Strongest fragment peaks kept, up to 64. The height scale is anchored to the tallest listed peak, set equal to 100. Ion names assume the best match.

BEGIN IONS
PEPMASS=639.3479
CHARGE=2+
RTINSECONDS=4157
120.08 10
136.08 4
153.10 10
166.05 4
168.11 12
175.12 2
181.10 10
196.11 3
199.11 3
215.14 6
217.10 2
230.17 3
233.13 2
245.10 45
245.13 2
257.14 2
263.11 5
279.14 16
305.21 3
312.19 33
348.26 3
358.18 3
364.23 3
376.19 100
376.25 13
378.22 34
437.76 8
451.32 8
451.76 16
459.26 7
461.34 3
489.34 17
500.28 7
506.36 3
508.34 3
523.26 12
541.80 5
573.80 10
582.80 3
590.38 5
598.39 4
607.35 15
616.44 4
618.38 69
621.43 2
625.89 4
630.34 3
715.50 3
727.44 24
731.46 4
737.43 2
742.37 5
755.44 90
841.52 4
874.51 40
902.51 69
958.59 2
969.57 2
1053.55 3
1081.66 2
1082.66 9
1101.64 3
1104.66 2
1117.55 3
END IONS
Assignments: 120.08: imm F | 215.14: y2-CH4SO | 217.10: int(PM(ox)-CO) | 245.10: int(PM(ox)) | 245.13: int(FP) | 279.14: y2 | 305.21: intact tag | 312.19: y3-CH4SO | 348.26: a1 | 358.18: y3-H2O | 376.19: y3 | 376.25: b1 | 378.22: b4++ | 451.76: b5++ | 459.26: y4-CH4SO | 461.34: a2 | 489.34: b2 | 500.28: b6++ | 523.26: y4 | 573.80: b7++ | 590.38: a3 | 607.35: prec-CH4SO++ | 618.38: b3 | 630.34: prec-H2O++ | 727.44: a4 | 737.43: b4-H2O | 755.44: b4 | 874.51: a5 | 902.51: b5
Sequence: (tmtpro)-ALEHFPM(ox)L [secure]
Molecular formula: C53[13C]7H93N11[15N]2O15S
Calculated monoisotopic mass: 1276.6810 Da
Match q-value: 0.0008
Protein: Glycerol-3-phosphate dehydrogenase, mitochondrial (Gpd2, Q64521)
Species: Mus musculus
Termini: one end was not made by the enzyme

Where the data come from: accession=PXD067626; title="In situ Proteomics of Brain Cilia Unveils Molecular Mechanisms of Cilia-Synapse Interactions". The sample comes from Mus musculus. The sample: extract: streptavidin-enriched biotinylated proteins; fraction: fraction 7. For digestion, trypsin was used. Fragmentation | HCD.